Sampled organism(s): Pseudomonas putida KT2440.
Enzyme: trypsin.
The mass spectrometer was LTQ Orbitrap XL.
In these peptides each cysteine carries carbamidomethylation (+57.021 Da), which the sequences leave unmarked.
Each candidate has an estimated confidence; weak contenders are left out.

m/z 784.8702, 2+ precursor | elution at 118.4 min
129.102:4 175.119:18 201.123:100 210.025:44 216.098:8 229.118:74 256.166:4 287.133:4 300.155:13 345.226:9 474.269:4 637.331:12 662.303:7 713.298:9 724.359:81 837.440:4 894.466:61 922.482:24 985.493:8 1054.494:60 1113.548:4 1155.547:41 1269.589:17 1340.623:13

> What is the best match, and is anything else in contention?
DIANTCGISYEAVR
Match confidence: very strong, 99%

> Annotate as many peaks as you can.
175.119	y1
201.123	a2
216.098	internal NT
229.118	b2
287.133	internal ANT
300.155	b3
345.226	y3
474.269	y4
637.331	y5
662.303	y12-NH3 2+
724.359	y6
837.440	y7
894.466	y8
1054.494	y9
1155.547	y10
1269.589	y11
1340.623	y12